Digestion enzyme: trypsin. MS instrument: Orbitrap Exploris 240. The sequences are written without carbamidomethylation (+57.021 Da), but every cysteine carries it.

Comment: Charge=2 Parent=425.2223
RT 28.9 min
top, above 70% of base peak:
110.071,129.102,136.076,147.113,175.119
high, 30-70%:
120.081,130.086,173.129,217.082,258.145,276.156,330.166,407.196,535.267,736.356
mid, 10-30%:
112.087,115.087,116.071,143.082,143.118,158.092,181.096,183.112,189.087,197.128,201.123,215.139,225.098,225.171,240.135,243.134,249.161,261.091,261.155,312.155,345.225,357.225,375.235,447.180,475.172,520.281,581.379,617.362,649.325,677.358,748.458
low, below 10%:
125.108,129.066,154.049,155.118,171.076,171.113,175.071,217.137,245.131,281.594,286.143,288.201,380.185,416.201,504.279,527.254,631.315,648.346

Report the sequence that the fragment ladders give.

With m/z 425.2223 and charge 2+, the precursor has a neutral mass of 848.430 Da.

From a start of water plus a proton (19.018), the y ions read from the C-terminal end:
y1 147.113: +128.095 = K
y2 276.156: +129.043 = E
y3 407.196: +131.040 = M
y4 520.281: +113.085 = L/I
y5 649.325: +129.044 = E
y6 736.356: +87.031 = S
The last y ion falls 113.08 short of MH+, which corresponds to L/I

b series, N-terminal residue first, counted from a proton (1.007):
b2 201.123: +200.116 = a mass that would fit L/I + S, or T + V
b3 330.166: +129.043 = E

The peptide assignment is LSEIMEK, for which the calculated mass is 848.431 Da. These steps cannot tell L from I.

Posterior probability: 0.99
Assignments: 147.113 = y1 | 276.156 = y2 | 407.196 = y3 | 520.281 = y4 | 649.325 = y5 | 736.356 = y6 | 201.123 = b2 | 330.166 = b3 | 129.102 = y1-H2O | 130.086 = y1-NH3 | 258.145 = y2-H2O | 631.315 = y5-H2O | 183.112 = b2-H2O | 312.155 = b3-H2O | 173.129 = a2